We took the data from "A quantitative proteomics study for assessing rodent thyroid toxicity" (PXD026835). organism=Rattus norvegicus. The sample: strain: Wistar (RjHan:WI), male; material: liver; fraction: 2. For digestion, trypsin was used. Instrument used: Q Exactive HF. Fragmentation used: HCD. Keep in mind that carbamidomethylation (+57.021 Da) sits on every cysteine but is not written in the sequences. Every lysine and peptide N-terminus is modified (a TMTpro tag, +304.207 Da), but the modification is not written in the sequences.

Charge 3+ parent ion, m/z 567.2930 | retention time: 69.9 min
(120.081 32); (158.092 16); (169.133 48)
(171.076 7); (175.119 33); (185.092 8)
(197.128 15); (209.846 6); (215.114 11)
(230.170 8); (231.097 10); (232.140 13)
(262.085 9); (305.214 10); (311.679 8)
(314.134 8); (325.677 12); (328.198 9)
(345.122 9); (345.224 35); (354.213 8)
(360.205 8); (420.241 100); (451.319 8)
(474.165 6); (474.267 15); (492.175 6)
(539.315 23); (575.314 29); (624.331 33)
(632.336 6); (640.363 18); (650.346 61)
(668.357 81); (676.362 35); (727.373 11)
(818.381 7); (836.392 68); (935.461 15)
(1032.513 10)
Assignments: y1 at 175.119, y2 at 232.140, y3 at 345.224, y4 at 474.267, y5 at 575.314, y6 at 676.362, y7 at 836.392, y8 at 935.461, y9 at 1032.513, b1 at 420.241, b3 at 668.357, y1-NH3 at 158.092, y2-NH3 at 215.114, y3-NH3 at 328.198, y7-H2O at 818.381, b3-H2O at 650.346, a2 at 539.315, a3 at 640.363, int PV-CO at 169.133, int PV at 197.128, int TE at 231.097, int CT at 262.085, int CTTE at 492.175, imm(F) at 120.081, whole tag at 305.214
Ranked matches: {"DFTPVCTTELGR": "99%"}
PTMs: only the fixed ones
Formula: C67[13C]7H119N17[15N]2O24S
Theoretical neutral mass: 1698.8572 Da
Intensity explained: 83%
Bonds covered: 10 of 11
Organism: Rattus norvegicus
Residues whose order the peaks leave open: F2-T3